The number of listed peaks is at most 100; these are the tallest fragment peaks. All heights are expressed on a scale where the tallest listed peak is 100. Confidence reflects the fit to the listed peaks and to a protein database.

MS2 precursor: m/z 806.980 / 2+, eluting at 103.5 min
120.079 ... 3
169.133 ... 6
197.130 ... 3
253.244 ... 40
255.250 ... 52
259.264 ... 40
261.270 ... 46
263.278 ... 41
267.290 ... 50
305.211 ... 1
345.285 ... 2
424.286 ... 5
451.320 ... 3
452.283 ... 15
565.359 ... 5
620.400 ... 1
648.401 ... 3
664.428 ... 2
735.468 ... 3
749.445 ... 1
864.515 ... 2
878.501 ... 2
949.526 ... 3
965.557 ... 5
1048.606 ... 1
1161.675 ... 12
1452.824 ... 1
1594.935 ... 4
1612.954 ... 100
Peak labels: y1 +K(tmtpro) 451.32 | y2 +N 565.36 | y3 +V 664.43 | y4 +A 735.47 | y5 +E 864.52 | y6 +T 965.56 | y8 +PV 1161.68 | b1 +(tmtpro)-F 452.28 | b3 +PV 648.40 | b4 +T 749.45 | b5 +E 878.50 | b6 +A 949.53 | b7 +V 1048.61 | a1 424.29 | a3 620.40 | prec 1612.95 | Imm-F 120.08
Candidates, best first:
1. (tmtpro)-FPVTEAVNK(tmtpro) (confidence 0.90)
Monoisotopic mass: 1611.9481 Da
Intensity explained: 37%
Bond coverage: 7 of 8
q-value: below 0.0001
Order taken from the database: P2-V3

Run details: The sample originates from Cricetulus griseus. The study examines how S-sulfocysteine, a cysteine derivative used in feeds, is taken up and metabolized by antibody-producing CHO-K1 GS cells during a fed-batch process. Cells fed cysteine or S-sulfocysteine were sampled over culture days for metabolomics and TMT-based proteomics. These runs are high-pH fractions of one TMT-multiplexed day-10 proteome sample. Conditions of this sample: run type: fraction series; strain: CHO-K1 GS; material: cells; extract: tryptic peptides, high pH reversed-phase fraction; fraction: fraction 3. The protease here was trypsin. Spectrometer: timsTOF Pro.